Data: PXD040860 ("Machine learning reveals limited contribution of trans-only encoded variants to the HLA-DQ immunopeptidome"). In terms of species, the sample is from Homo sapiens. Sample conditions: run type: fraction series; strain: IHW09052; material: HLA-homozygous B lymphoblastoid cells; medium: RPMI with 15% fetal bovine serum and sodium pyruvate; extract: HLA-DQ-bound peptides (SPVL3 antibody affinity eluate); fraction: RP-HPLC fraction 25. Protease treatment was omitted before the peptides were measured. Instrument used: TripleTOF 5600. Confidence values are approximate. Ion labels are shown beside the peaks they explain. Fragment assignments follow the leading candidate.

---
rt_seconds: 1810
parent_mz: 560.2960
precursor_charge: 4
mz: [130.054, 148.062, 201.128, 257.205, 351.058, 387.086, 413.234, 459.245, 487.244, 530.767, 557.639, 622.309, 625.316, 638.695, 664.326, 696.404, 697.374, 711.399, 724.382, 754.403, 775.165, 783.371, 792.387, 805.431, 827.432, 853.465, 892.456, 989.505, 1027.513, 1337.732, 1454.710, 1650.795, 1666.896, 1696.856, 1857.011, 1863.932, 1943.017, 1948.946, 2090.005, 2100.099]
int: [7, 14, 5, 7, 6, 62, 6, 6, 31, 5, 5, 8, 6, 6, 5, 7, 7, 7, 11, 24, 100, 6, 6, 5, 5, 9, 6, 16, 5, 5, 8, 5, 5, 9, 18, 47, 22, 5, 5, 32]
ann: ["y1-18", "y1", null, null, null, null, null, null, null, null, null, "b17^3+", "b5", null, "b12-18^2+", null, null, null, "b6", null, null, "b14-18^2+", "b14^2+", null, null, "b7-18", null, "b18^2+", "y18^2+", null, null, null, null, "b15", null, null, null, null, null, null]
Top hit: SPFRHVFWGSGSHTLPALLE
Chance of being right: 0.90
Other possibilities: -
PTMs: none
Elemental formula: C105H152N28O27
Theoretical neutral mass: 2237.1382 Da
Cleavages seen: 8 of 19
Source protein: Transferrin receptor protein 1 (TFRC, P02786)
Organism: Homo sapiens
Neutral mass: 2237.155 Da